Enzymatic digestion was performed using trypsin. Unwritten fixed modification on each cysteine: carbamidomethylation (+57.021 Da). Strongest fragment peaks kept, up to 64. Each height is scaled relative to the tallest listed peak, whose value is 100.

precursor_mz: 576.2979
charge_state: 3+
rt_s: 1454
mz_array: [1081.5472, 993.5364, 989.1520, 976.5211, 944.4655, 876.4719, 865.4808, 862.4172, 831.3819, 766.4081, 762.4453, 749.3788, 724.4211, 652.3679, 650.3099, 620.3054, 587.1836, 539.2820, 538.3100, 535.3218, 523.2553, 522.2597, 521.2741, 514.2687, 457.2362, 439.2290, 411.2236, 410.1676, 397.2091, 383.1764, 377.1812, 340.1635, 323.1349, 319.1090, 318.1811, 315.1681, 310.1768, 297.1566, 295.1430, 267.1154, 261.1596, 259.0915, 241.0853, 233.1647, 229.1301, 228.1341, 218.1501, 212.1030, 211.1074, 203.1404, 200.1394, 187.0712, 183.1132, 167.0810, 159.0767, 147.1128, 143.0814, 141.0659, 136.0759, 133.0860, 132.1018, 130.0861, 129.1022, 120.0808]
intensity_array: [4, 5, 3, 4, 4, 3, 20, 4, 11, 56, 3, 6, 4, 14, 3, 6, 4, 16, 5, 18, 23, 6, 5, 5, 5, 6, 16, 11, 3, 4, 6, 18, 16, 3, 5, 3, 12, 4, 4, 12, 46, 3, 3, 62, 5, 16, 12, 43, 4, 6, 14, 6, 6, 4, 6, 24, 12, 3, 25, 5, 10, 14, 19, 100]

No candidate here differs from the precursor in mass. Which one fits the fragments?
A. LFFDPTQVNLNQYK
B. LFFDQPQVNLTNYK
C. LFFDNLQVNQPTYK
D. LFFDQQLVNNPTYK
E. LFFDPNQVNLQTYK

Pick E, LFFDPNQVNLQTYK.

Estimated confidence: 0.99
What each peak is: 120.0808 -> imm. F | 233.1647 -> a2 | 766.4081 -> y6 | 261.1596 -> b2 | 212.1030 -> int(PN) | 136.0759 -> imm. Y | 147.1128 -> y1 | 523.2553 -> b4 | 865.4808 -> y7 | 129.1022 -> y1-H2O | 340.1635 -> int(PNQ) | 228.1341 -> int(QV) | 411.2236 -> y3 | 539.2820 -> y4 | 130.0861 -> y1-NH3 | 652.3679 -> y5 | 200.1394 -> int(QV-CO) | 310.1768 -> y2 | 410.1676 -> int(FFD) | 522.2597 -> y4-NH3 | 749.3788 -> y6-NH3 | 620.3054 -> b5 | 439.2290 -> int(PNQV) | 521.2741 -> y4-H2O | 993.5364 -> y8 | 457.2362 -> int(NLQT) | 295.1430 -> int(FF) | 862.4172 -> b7